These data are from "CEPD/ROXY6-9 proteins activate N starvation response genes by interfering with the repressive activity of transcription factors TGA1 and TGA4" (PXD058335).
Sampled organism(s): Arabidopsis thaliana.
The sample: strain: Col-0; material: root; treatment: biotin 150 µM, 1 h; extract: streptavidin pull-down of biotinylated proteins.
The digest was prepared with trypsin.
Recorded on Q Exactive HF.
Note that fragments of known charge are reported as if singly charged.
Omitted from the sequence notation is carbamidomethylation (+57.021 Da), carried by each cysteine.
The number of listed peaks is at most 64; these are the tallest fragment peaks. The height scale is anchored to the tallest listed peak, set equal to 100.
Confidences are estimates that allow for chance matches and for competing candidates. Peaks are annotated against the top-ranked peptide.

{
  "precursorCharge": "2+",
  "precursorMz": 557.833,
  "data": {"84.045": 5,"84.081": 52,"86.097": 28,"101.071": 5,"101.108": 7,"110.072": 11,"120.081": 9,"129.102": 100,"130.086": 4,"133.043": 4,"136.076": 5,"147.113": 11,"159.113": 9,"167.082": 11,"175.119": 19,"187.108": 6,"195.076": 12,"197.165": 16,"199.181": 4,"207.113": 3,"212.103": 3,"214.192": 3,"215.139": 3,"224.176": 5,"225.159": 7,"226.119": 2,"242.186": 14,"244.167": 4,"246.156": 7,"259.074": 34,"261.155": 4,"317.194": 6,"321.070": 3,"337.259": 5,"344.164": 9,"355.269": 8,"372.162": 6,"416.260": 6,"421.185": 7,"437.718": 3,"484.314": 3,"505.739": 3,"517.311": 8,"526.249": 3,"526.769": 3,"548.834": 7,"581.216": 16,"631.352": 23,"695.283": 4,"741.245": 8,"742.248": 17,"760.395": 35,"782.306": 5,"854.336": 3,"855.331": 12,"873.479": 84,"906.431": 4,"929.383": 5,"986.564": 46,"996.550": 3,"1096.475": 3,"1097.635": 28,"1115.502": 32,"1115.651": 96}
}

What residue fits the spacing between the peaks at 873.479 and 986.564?
The spacing of 113.085 matches leucine or isoleucine (L/I), whose residue mass is 113.084.

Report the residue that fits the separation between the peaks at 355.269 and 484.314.
Gap of 129.045 observed, consistent with residue mass 129.043 for glutamate (E).

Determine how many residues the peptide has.
It has 10 residues.

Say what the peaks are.
y(8) at 873.479, K-NH3 immonium at 84.081, y(9) at 986.564, y(7) at 760.395, L/I immonium at 86.097, y(6) at 631.352, y(1) at 175.119, b(2) at 242.186, y(5) at 517.311, b(3) at 355.269, a(1) at 101.108, y(2) at 246.156, b(2)-NH3 at 225.159, y(4) at 416.260, y(3) at 317.194, E-H2O immonium at 84.045, b(2)-H2O at 224.176, b(3)-H2O at 337.259, a(2) at 214.192, b(4) at 484.314

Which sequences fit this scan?
KLLENTVAAR, very strong

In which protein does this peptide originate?
PX domain-containing protein EREL1 (EREL1, F4JTJ2), residues 575 to 584 (shared; other genes: 2).